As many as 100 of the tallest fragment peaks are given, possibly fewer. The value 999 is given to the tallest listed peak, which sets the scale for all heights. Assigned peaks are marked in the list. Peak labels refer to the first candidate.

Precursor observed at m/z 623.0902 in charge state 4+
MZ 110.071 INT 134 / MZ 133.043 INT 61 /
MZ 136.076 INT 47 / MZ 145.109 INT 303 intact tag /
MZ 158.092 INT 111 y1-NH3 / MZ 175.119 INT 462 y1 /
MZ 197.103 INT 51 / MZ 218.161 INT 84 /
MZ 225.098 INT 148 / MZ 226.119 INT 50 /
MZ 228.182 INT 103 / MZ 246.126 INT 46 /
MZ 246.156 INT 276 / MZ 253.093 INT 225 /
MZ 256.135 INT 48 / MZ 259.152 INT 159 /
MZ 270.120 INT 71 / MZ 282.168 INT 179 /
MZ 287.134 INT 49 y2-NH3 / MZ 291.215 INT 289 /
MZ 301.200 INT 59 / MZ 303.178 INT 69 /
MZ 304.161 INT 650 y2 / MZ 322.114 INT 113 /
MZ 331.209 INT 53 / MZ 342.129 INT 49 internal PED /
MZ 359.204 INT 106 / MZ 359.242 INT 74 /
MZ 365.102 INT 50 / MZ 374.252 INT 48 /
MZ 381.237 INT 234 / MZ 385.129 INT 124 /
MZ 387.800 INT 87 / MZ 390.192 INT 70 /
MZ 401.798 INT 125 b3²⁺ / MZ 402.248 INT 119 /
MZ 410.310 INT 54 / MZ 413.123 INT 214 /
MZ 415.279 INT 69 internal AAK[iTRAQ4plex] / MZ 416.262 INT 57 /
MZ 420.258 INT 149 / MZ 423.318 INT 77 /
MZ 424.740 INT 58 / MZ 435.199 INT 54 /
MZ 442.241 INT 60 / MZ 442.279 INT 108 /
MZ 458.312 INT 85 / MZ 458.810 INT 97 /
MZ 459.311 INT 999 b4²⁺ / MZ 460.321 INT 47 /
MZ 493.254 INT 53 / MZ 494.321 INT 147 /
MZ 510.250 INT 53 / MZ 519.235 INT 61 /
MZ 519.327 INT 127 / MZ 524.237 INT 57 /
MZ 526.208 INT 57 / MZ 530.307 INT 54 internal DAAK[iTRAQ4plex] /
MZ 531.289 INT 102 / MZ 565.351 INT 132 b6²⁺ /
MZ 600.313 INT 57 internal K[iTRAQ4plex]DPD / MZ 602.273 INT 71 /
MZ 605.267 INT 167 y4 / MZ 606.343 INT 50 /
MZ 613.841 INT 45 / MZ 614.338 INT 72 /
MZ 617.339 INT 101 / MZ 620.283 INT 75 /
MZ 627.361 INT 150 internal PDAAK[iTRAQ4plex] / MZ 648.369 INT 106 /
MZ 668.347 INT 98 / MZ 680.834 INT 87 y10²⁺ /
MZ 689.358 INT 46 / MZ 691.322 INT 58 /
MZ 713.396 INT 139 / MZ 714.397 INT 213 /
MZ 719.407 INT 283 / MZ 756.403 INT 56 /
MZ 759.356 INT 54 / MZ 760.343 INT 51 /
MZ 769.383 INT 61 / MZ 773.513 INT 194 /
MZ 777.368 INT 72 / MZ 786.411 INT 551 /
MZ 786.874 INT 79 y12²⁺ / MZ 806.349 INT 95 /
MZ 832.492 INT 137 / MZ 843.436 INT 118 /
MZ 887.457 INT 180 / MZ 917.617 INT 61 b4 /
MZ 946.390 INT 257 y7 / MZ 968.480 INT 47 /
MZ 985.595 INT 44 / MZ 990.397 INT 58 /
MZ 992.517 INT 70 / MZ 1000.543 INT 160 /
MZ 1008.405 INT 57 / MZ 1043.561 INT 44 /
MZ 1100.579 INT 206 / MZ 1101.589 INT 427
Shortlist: {"[iTRAQ4plex]-K[iTRAQ4plex]IK[iTRAQ4plex]DPDAAK[iTRAQ4plex]PEDWDER": "90%"}
Error: -3.7 ppm
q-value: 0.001
Protein: Calreticulin (Calr, P14211)
Location: 207-222
Neutral mass: 2488.332 Da
Residues the ladder does not order: K1-K3, P5-D6, A7-K9, P10-D12, W13-D14

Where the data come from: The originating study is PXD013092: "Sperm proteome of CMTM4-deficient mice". Organism(s): Mus musculus. Sample details: material: sperm; itraq mix: Cmtm4 knockout and wild type. Protein cleavage by trypsin. The data come from Q Exactive.